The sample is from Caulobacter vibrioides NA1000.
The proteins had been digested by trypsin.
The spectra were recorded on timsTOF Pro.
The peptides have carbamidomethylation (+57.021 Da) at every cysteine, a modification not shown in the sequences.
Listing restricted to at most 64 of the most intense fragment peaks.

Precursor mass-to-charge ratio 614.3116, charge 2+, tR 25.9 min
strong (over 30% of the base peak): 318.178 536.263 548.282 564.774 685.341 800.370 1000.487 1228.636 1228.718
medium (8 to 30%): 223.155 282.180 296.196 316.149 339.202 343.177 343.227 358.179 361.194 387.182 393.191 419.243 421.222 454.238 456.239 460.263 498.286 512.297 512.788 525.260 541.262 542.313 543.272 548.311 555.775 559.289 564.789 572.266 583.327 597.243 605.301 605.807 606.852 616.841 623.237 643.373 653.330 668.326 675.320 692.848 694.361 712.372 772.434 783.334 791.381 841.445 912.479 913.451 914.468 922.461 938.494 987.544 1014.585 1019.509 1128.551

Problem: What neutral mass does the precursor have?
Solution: Neutral mass = 2 × (m/z − 1.00728) = 1226.609 Da.

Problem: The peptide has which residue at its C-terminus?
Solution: It is arginine (R).

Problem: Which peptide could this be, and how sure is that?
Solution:
1. VGASIDHELMR, probability 0.99

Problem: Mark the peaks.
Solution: internal-SID 316.149, y5++ 343.177, y3+ 419.243, b6-H2O+ 525.260, y9++ 536.263, b6+ 543.272, y4+ 548.282, y10-H2O++ 555.775, y10++ 564.774, p-H2O++ 605.301, y5-NH3+ 668.326, y5+ 685.341, y6-NH3+ 783.334, y6+ 800.370, y7+ 913.451, b9+ 922.461, y8+ 1000.487, y10+ 1128.551

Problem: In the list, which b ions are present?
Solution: b6 and b9.

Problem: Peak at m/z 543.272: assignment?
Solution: You are looking at b6+ at m/z 543.272, which corresponds to the first 6 residues (VGASID), charge 1+.

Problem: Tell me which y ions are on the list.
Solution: y3, y4, y5, y6, y7, y8, y9 and y10.

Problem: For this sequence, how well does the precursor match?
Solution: Taking 614.3112 as the calculated m/z, the error equals +0.7 ppm.